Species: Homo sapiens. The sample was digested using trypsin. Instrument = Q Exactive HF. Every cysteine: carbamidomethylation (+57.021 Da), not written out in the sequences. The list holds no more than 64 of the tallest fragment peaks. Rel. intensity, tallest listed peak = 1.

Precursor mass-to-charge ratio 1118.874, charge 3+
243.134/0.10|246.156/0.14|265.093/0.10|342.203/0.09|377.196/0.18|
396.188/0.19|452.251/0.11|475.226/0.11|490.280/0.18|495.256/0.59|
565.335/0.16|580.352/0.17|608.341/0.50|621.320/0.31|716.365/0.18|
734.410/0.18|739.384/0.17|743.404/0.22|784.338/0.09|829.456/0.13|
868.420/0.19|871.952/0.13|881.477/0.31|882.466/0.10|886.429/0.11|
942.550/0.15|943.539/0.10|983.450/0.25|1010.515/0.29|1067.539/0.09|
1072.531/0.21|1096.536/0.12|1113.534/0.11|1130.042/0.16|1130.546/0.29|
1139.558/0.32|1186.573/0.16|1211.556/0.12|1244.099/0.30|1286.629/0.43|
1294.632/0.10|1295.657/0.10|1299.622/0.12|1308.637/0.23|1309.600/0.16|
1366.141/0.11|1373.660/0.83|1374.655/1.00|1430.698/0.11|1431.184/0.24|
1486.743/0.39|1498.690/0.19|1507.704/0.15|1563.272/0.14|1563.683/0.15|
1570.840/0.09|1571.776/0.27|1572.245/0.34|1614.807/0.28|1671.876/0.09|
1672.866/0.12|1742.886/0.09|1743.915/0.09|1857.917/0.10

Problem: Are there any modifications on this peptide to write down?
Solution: Yes. Modification list: oxidation on H4.

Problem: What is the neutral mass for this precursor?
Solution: 3353.600 Da, obtained as 3 × (m/z − 1.00728).

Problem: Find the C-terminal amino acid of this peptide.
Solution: Residue: arginine (R).

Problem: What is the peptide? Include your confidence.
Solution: VIEH[+15.9949]IMEDLDTNADKQLSFEEFIMLMAR
Confidence: high, 99%

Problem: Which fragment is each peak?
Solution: y2+ = 246.156; y3+ = 377.196; y4+ = 490.280; y5+ = 621.320; y6+ = 734.410; y7+ = 881.477; y8+ = 1010.515; y9+ = 1139.558; y10+ = 1286.629; y11+ = 1373.660; y12+ = 1486.743; y13+ = 1614.807; y14+ = 1742.886; y14++ = 871.952; y15+ = 1857.917; y18++ = 1072.531; y19++ = 1130.042; y21++ = 1244.099; b3+ = 342.203; b4+ = 495.256; b5+ = 608.341; b6+ = 739.384; b7+ = 868.420; b8+ = 983.450; b9+ = 1096.536; b10+ = 1211.556; y22-H2O++ = 1299.622; y25-NH3++ = 1498.690; int(IE) = 243.134; int(IEH[+15.9949]) = 396.188; y19++ isotope = 1130.546; y11+ isotope = 1374.655

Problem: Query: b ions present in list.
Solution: b3, b4, b5, b6, b7, b8, b9 and b10.

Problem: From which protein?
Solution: Protein S100-A9 (S100A9, P06702), residues 58 to 85.